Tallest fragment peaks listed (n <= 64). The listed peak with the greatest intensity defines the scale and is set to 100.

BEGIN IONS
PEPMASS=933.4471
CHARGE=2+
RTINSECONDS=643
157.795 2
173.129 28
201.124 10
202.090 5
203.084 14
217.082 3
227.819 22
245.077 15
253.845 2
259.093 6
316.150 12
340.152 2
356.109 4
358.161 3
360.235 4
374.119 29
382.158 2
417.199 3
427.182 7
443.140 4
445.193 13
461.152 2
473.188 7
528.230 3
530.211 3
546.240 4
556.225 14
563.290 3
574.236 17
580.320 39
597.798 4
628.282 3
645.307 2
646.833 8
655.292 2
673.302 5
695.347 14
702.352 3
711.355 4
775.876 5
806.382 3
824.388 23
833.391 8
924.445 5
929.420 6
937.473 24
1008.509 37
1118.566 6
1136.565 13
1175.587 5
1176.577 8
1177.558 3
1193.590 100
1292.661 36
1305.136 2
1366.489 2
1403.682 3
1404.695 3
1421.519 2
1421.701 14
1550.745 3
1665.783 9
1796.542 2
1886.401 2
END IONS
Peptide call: SIDEEVGQAIEDGYRKG
How sure: very strong
PTMs: none; Molecular formula: C78H124N22O31; Bond coverage: 12 of 16
Labelled peaks: 173.129 = a2, 201.124 = b2, 217.082 = int(DE-CO), 245.077 = int(DE), 259.093 = int(EE), 316.150 = b3, 340.152 = int(IDE-H2O), 356.109 = int(DEE-H2O), 358.161 = int(IDE), 360.235 = y3, 374.119 = int(DEE), 417.199 = a4, 427.182 = b4-H2O, 445.193 = b4, 473.188 = int(DEEV), 546.240 = a5, 556.225 = b5-H2O, 563.290 = y5-NH3, 574.236 = b5, 580.320 = y5, 645.307 = a6, 646.833 = y12^2+, 655.292 = b6-H2O, 673.302 = b6, 695.347 = y6, 702.352 = y13-H2O^2+, 711.355 = y13^2+, 775.876 = y14^2+, 806.382 = y7-H2O, 824.388 = y7, 833.391 = y15^2+, 924.445 = precursor-H2O^2+, 929.420 = b9, 937.473 = y8, 1008.509 = y9, 1118.566 = y10-H2O, 1136.565 = y10, 1175.587 = y11-H2O, 1193.590 = y11, 1292.661 = y12, 1403.682 = y13-H2O, 1404.695 = y13-H2O iso1, 1421.701 = y13, 1550.745 = y14, 1665.783 = y15

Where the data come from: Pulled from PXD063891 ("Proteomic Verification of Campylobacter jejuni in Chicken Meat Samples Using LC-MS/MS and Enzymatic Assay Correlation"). The sample: material: bacterial colonies isolated from retail chicken meat; medium: selective agar, microaerobic, 37 °C; extract: whole-cell lysate, in-gel trypsin digest. The digestion used trypsin. Mass spectrometer used: Orbitrap Exploris 240.